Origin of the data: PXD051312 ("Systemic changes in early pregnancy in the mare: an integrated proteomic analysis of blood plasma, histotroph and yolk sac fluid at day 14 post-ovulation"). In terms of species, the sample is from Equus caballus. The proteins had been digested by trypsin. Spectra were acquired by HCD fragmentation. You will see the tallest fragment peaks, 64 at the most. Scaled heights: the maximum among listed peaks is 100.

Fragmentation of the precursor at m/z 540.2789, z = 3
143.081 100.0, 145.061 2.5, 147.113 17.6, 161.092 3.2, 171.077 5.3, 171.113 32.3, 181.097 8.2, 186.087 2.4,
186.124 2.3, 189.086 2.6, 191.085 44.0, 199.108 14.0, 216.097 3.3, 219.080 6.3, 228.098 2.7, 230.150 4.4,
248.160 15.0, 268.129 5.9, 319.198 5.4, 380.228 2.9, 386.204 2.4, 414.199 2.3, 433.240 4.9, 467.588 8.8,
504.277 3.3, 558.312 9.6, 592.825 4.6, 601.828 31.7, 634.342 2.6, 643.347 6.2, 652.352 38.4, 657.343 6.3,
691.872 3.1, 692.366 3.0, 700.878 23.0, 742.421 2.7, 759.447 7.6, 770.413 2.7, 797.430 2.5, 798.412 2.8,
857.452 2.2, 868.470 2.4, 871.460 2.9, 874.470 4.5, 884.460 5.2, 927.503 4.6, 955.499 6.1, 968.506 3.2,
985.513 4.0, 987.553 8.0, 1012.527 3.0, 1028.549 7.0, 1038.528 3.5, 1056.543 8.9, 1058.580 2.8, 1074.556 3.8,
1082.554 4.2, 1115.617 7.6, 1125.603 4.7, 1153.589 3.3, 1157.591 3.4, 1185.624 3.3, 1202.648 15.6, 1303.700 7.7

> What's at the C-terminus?
Lysine [K].

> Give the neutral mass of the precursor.
Result 1617.815 Da; calc: (m/z − 1.00728) × 3.

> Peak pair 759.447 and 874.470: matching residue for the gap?
The spacing of 115.023 matches aspartate (D), whose residue mass is 115.027.

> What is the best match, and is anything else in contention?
{"SMPTSGALDRVANATK": "99%"}

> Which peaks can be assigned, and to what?
internal SG	145.06
y1	147.11
internal TS-CO	161.09
internal TS-H2O	171.08
internal VA	171.11
internal PT-H2O	181.10
internal AN	186.09
internal TS	189.09
a2	191.09
internal PT	199.11
internal SGA	216.10
b2	219.08
y2-H2O	230.15
y2	248.16
y3	319.20
y7++	380.23
internal PTSGA	414.20
y4	433.24
y14+++	467.59
y5	504.28
y11++	558.31
y12-H2O++	592.83
y12++	601.83
y13-H2O++	643.35
y13++	652.35
y14-H2O++	691.87
y14-NH3++	692.37
y14++	700.88
y7-NH3	742.42
y7	759.45
y8-NH3	857.45
y8	874.47
y9	987.55
y11	1115.62
y12-NH3	1185.62
y12	1202.65
y13	1303.70